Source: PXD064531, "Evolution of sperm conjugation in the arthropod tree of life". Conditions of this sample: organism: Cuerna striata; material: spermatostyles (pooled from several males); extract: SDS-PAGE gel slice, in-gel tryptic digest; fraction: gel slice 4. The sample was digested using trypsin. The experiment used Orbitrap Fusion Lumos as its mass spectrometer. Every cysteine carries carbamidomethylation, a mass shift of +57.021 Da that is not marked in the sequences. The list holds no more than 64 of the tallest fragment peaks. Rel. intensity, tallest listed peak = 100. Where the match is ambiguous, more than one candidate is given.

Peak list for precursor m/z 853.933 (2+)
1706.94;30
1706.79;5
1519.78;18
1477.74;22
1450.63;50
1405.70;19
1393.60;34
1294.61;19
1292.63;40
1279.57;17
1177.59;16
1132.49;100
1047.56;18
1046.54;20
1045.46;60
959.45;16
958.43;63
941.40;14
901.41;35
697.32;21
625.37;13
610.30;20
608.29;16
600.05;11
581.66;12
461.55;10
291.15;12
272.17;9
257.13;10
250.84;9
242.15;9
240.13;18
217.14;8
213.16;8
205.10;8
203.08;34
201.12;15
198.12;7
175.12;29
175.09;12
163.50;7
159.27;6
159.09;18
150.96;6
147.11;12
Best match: AMVLDMSTDLVAVWR, 0.90
PTMs: none
Elemental formula: C75H123N19O22S2
Theoretical neutral mass: 1705.8531 Da
Share of listed intensity explained: 18%
Bonds covered: 5 of 14
Explained peaks: {"immonium W": 159.09, "a(2)": 175.09, "y(1)": 175.12, "b(2)": 203.08, "y(10)": 1177.59, "y(11)": 1292.63, "y(12)": 1405.70}
Further peaks fit a co-eluting peptide: GSLGGGFSSGGFSGGSFSR/2 at m/z 854.39, with y(6) 610.30, y(9) 901.41, y(10) 958.43, y(11) 1045.46, y(12) 1132.49, y(16) 1450.63